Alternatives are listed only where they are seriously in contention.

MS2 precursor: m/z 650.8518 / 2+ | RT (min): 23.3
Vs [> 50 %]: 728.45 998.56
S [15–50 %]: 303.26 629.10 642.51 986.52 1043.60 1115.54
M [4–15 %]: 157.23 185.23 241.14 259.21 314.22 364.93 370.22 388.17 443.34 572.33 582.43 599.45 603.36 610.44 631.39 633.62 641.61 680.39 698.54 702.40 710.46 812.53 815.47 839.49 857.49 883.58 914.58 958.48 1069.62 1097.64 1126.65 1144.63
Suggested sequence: TREVIVNADAGR [99%]
Mods: none | Formula: C53H93N19O19 | Mass error: -0.4 ppm | Intensity explained: 45% | Bonds covered: 10 of 11 | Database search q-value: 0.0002 | Stretches of unproven order: T1-R2
Ion assignments: 303.26: y_3, 603.36: y_6, 702.40: y_7, 815.47: y_8, 914.58: y_9, 1043.60: y_10, 599.45: b_5, 698.54: b_6, 812.53: b_7, 883.58: b_8, 998.56: b_9, 1069.62: b_10, 1126.65: b_11, 157.23: y_1-H2O, 241.14: b_2-NH3, 370.22: b_3-NH3, 582.43: b_5-NH3, 680.39: b_6-H2O

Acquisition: Sample conditions: run type: fraction series; organism: Candidatus Nanohaloarchaeum antarcticus with Halorubrum lacusprofundi (enrichment co-culture); material: cells (whole cell protein extract); extract: SDS-PAGE gel slice, in-gel trypsin digest; fraction: gel slice 52-95 kDa. Proteins were cut into peptides with trypsin. Instrument used: Orbitrap Fusion Lumos. Low-resolution MS/MS; allow 0.5 m/z on fragment masses.